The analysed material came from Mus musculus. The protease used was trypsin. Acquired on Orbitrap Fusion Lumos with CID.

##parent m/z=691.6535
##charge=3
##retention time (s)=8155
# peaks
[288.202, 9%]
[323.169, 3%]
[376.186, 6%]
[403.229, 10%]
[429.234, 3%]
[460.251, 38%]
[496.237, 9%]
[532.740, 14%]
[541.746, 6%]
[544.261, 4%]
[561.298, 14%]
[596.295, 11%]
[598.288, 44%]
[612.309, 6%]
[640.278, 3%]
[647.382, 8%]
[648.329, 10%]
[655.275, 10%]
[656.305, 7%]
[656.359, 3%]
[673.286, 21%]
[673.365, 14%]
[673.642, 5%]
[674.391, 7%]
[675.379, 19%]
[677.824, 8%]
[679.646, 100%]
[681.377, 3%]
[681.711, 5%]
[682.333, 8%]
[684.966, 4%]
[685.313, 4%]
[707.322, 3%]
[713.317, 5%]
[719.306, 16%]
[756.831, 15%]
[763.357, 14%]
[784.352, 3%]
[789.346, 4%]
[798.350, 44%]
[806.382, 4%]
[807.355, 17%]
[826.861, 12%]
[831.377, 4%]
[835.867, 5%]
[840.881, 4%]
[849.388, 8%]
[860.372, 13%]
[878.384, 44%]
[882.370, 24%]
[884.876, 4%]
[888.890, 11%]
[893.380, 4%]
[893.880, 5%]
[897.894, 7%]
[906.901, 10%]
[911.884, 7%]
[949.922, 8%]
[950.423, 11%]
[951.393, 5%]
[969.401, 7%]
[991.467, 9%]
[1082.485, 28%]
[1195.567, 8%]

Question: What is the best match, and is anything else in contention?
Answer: FLDPDMYSLIDDSTGDLR, 99%

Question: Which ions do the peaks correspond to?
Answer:
| m/z | ion |
|---|---|
| 288.20 | y2+ |
| 403.23 | y3+ |
| 460.25 | y4+ |
| 561.30 | y5+ |
| 648.33 | y6+ |
| 763.36 | y7+ |
| 878.38 | y8+ |
| 991.47 | y9+ |
| 496.24 | y9++ |
| 596.30 | y11++ |
| 677.82 | y12++ |
| 849.39 | y15++ |
| 906.90 | y16++ |
| 376.19 | b3+ |
| 719.31 | b6+ |
| 882.37 | b7+ |
| 969.40 | b8+ |
| 1082.49 | b9+ |
| 1195.57 | b10+ |
| 860.37 | y8-H2O+ |
| 544.26 | y10-NH3++ |
| 840.88 | y15-NH3++ |
| 897.89 | y16-H2O++ |
| 951.39 | b8-H2O+ |
| 429.23 | int(SLID) |

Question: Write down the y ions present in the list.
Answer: y2, y3, y4, y5, y6, y7, y8, y9, y11, y12, y15 and y16.

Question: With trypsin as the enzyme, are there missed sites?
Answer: No missed cleavages.

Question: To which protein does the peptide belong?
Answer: GPN-loop GTPase 3 (Gpn3, Q9D3W4), residues 190 to 207.